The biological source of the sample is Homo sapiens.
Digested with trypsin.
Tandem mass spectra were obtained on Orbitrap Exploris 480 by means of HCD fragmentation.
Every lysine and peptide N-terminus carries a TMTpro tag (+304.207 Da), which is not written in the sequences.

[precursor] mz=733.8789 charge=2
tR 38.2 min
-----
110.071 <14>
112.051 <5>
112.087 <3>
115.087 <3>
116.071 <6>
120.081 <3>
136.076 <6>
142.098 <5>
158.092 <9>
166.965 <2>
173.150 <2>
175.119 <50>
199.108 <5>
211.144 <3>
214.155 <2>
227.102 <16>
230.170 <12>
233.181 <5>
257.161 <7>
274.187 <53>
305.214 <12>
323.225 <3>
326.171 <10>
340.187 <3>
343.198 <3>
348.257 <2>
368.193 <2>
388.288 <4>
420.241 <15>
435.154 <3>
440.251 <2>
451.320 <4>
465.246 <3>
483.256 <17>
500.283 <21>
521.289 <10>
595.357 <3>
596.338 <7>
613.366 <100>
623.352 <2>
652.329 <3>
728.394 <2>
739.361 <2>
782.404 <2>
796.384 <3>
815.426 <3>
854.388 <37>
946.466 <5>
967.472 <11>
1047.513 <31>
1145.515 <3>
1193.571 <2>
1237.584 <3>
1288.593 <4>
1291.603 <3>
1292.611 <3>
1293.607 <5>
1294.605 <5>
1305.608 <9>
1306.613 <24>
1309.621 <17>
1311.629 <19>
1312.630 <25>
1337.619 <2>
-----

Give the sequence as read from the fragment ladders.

Precursor m/z 733.8789 at 2+ works out to 1465.743 Da neutral mass.

The y ladder begins at 19.018 (water plus a proton) and is read from the C-terminus:
y1 175.119: +156.101 = R
y2 274.187: +99.068 = V
y4 500.283: +226.096 = a gap, perhaps E + P
y5 613.366: +113.083 = L/I
y6 728.394: +115.028 = D
y7 815.426: +87.032 = S
y8 946.466: +131.040 = M
y9 1047.513: +101.047 = T
From the final y ion to the full peptide (MH+): 419.24 = D with the terminal +304.21

b ladder, starting at 1.007 for a proton, read from the N-terminus:
b1 420.241: +419.234 = D with the terminal +304.21
b2 521.289: +101.048 = T
b3 652.329: +131.040 = M
b4 739.361: +87.032 = S
b5 854.388: +115.027 = D
b6 967.472: +113.084 = L/I
b8 1193.571: +226.099 = a gap, perhaps E + P
From the last b ion to the whole peptide (MH+ - H2O): 255.17 = a gap, perhaps R + V

What the steps support is DTMSDL{226.099}VR; they leave the rest open. Mass does not tell L from I, so L stands for either.

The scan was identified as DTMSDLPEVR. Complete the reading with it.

226.099: PE, 226.095 by calculation
Total: 1465.741 Da calculated, 1465.743 Da from the precursor.

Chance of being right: 0.99
Assigned peaks: 112.087 [imm R-NH3], 158.092 [y1-NH3+], 175.119 [y1+], 199.108 [internal PE-CO], 211.144 [internal LP], 227.102 [internal PE], 257.161 [y2-NH3+], 274.187 [y2+], 305.214 [whole tag], 326.171 [internal DLP], 340.187 [internal LPE], 420.241 [b1+], 435.154 [internal TMSD], 483.256 [y4-NH3+], 500.283 [y4+], 521.289 [b2+], 595.357 [y5-H2O+], 596.338 [y5-NH3+], 613.366 [y5+], 652.329 [b3+], 728.394 [y6+], 739.361 [b4+], 815.426 [y7+], 854.388 [b5+], 946.466 [y8+], 967.472 [b6+], 1047.513 [y9+], 1193.571 [b8+]